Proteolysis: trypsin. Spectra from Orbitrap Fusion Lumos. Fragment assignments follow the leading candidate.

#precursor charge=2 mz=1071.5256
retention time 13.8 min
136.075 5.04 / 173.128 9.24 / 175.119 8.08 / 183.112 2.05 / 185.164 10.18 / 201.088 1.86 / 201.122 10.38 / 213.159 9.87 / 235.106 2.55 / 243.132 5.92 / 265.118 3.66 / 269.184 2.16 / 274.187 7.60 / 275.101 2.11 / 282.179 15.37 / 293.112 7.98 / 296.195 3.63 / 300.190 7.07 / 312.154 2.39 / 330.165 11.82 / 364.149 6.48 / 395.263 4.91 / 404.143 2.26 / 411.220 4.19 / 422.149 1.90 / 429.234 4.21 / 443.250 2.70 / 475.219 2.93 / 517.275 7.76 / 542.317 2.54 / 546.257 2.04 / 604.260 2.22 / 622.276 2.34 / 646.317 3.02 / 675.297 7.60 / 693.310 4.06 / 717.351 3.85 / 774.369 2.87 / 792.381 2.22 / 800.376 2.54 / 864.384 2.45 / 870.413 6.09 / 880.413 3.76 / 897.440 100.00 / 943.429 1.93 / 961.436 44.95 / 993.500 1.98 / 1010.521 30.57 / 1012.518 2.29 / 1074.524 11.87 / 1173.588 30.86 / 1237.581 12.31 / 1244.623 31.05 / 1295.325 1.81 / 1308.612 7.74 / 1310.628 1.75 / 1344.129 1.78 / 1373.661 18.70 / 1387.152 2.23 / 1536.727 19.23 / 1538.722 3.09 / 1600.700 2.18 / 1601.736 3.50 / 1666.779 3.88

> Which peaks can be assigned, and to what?
175.12  y1
274.19  y2
517.28  y4
646.32  y5
717.35  y6
864.38  y7
961.44  y8
1074.52  y9
1237.58  y10
1308.61  y11
213.16  b2
300.19  b3
542.32  b5
897.44  y8-CH4SO
943.43  y8-H2O
1010.52  y9-CH4SO
1173.59  y10-CH4SO
1244.62  y11-CH4SO
1373.66  y12-CH4SO
1536.73  y13-CH4SO
282.18  b3-H2O
395.26  b4-H2O
185.16  a2
312.15  internal-SLE-H2O
330.17  internal-SLE
364.15  internal-YEA
443.25  internal-ISLE
136.08  imm(Y)

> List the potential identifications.
VISLEYEAYLPM[Oxidation]AENEVR (confident, 99%)

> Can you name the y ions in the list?
y1, y2, y4, y5, y6, y7, y8, y9, y10 and y11.

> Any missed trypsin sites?
None were missed.

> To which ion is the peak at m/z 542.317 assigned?
It is b5 at m/z 542.317: the first 5 residues (VISLE), charge 1+.

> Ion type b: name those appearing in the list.
b2, b3 and b5.